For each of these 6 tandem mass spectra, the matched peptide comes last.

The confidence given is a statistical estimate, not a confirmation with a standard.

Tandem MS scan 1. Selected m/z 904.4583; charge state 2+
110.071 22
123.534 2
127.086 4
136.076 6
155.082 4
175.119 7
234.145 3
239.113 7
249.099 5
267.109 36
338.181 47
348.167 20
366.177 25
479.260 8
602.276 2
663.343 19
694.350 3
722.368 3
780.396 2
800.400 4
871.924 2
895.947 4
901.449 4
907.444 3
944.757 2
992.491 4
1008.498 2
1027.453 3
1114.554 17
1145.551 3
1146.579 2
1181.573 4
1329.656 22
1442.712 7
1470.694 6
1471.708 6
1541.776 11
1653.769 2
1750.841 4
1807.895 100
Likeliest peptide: HEVISQGGVTHPIDYR
Confidence: 99%
Monoisotopic mass: 1806.9013 Da
Precursor mass error: +0.4 ppm
Matched intensity: 85%
Bond coverage: 9 of 15
Precursor neutral mass: 1806.902 Da
Annotation: Imm-H = 110.07 | Imm-Y = 136.08 | y1 = 175.12 | a2 = 239.11 | b2-H2O = 249.10 | b2 = 267.11 | y2 = 338.18 | b3-H2O = 348.17 | b3 = 366.18 | b4 = 479.26 | y5 = 663.34 | b6 = 694.35 | y6 = 800.40 | prec-NH3(2+) = 895.95 | y7 = 901.45 | b10 = 1008.50 | y10 = 1114.55 | b11 = 1145.55 | y12 = 1329.66 | y13 = 1442.71 | prec = 1807.90

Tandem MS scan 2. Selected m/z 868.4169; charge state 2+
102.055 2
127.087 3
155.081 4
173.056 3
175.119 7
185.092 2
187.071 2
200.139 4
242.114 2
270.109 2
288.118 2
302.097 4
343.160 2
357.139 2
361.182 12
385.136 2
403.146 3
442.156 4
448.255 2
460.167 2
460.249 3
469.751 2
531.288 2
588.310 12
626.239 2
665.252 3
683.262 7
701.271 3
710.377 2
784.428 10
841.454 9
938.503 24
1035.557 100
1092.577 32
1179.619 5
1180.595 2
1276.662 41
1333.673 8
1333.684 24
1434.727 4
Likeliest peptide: DGETGPSGPPGPVGAVGER
Confidence: 99%
Monoisotopic mass: 1734.8173 Da
Precursor mass error: +1.1 ppm
Matched intensity: 94%
Bond coverage: 15 of 18
Precursor neutral mass: 1734.819 Da
Annotation: Imm-E = 102.06 | int. GP-CO = 127.09 | int. GP = 155.08 | b2 = 173.06 | y1 = 175.12 | int. PS = 185.09 | int. GE = 187.07 | int. GPS = 242.11 | int. GET-H2O = 270.11 | int. GET = 288.12 | b3 = 302.10 | int. TGPS = 343.16 | y3 = 361.18 | b4-H2O = 385.14 | b4 = 403.15 | b5-H2O = 442.16 | int. PPGPV = 448.26 | b5 = 460.17 | y4 = 460.25 | y10(2+) = 469.75 | y5 = 531.29 | y6 = 588.31 | b7-H2O = 626.24 | b8-H2O = 683.26 | b8 = 701.27 | y8 = 784.43 | y9 = 841.45 | y10 = 938.50 | y11 = 1035.56 | y12 = 1092.58 | y13 = 1179.62 | y14 = 1276.66 | y15 = 1333.68 | y16 = 1434.73

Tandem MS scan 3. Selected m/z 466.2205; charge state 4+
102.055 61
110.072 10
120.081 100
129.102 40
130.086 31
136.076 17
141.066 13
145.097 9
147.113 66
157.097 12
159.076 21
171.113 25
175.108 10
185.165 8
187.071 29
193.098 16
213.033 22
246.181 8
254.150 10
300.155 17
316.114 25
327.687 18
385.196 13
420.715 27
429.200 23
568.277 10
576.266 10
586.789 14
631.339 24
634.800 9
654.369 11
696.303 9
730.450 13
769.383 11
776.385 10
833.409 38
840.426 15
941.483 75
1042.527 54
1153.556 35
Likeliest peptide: LGEEFDETTADDRHVK
Confidence: 99%
Monoisotopic mass: 1860.8490 Da
Precursor mass error: +2.1 ppm
Matched intensity: 75%
Bond coverage: 11 of 15
Precursor neutral mass: 1860.853 Da
Annotation: Imm-E = 102.06 | Imm-H = 110.07 | Imm-F = 120.08 | y1-H2O = 129.10 | y1-NH3 = 130.09 | y1 = 147.11 | int. GE-CO = 159.08 | b2 = 171.11 | int. GE = 187.07 | y2 = 246.18 | b3 = 300.16 | int. GEE = 316.11 | y5(2+) = 327.69 | y6(2+) = 385.20 | y7(2+) = 420.72 | b4 = 429.20 | b5 = 576.27 | y11-H2O(2+) = 634.80 | y5 = 654.37 | y7 = 840.43 | y8 = 941.48 | y9 = 1042.53 | y10-H2O = 1153.56

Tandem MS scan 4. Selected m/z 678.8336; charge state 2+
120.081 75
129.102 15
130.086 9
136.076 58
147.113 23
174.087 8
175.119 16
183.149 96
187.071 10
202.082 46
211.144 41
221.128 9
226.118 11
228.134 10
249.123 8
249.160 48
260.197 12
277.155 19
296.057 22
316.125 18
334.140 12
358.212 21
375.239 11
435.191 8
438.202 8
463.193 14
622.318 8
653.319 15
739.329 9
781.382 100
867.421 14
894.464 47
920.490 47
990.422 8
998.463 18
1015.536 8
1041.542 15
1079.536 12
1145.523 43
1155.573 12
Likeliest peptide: NSNFLGAYDSIR
Confidence: 99%
Monoisotopic mass: 1355.6470 Da
Precursor mass error: +4.2 ppm
Matched intensity: 46%
Bond coverage: 7 of 11
Precursor neutral mass: 1355.653 Da
Annotation: Imm-F = 120.08 | Imm-Y = 136.08 | a2 = 174.09 | y1 = 175.12 | b2 = 202.08 | b3 = 316.13 | y3-NH3 = 358.21 | y3 = 375.24 | b4 = 463.19 | y5 = 653.32 | y7 = 781.38 | y8 = 894.46 | y9 = 1041.54 | y10 = 1155.57

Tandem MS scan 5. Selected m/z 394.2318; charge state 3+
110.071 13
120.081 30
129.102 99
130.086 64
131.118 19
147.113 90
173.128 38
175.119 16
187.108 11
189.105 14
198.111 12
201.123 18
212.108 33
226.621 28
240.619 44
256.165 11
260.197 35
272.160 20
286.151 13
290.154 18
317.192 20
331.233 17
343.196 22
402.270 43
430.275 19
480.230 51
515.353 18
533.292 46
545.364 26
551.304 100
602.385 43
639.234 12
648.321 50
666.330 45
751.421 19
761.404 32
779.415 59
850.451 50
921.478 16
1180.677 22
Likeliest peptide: ERHGVSLAALK
Confidence: 99%
Monoisotopic mass: 1179.6724 Da
Precursor mass error: +1.0 ppm
Matched intensity: 73%
Bond coverage: 9 of 10
Precursor neutral mass: 1179.674 Da
Annotation: Imm-H = 110.07 | y1-H2O = 129.10 | y1-NH3 = 130.09 | y1 = 147.11 | int. SL-CO = 173.13 | int. VS = 187.11 | int. SL = 201.12 | b3(2+) = 212.11 | b4(2+) = 240.62 | int. LAA = 256.17 | y2 = 260.20 | int. SLA = 272.16 | b2 = 286.15 | b5(2+) = 290.15 | y3 = 331.23 | int. SLAA = 343.20 | y4 = 402.27 | b4 = 480.23 | y5 = 515.35 | y6 = 602.39 | b6-H2O = 648.32 | b6 = 666.33 | a7 = 751.42 | b7-H2O = 761.40 | b7 = 779.42 | b8 = 850.45 | prec = 1180.68

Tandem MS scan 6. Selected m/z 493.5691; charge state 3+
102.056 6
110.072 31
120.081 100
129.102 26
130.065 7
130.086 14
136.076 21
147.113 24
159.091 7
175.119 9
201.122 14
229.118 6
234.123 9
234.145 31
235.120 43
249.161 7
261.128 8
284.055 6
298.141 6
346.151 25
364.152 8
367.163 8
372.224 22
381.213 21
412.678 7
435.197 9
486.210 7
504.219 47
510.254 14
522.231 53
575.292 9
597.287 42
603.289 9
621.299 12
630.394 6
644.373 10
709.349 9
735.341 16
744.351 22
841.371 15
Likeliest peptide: HPEASVNFSEFSK
Confidence: 99%
Monoisotopic mass: 1477.6838 Da
Precursor mass error: +1.2 ppm
Matched intensity: 77%
Bond coverage: 10 of 12
Precursor neutral mass: 1477.685 Da
Annotation: Imm-E = 102.06 | Imm-H = 110.07 | Imm-F = 120.08 | y1-H2O = 129.10 | y1-NH3 = 130.09 | y1 = 147.11 | y2 = 234.15 | b2 = 235.12 | int. PEA = 298.14 | b3-H2O = 346.15 | int. FSE = 364.15 | y3 = 381.21 | b4 = 435.20 | b5-H2O = 504.22 | y4 = 510.25 | b5 = 522.23 | y5 = 597.29 | b6-H2O = 603.29 | b6 = 621.30 | b7 = 735.34 | y6 = 744.35 | y7-NH3 = 841.37

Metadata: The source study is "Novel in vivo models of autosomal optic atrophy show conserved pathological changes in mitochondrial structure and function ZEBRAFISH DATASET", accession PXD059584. Sample: Danio rerio. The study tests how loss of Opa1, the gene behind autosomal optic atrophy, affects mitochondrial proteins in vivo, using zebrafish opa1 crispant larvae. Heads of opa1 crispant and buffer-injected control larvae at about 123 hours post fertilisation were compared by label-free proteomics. The digest was prepared with trypsin. Instrument used: Q Exactive. Multiply charged fragments may be listed at their singly charged m/z, since the data were charge-deconvoluted.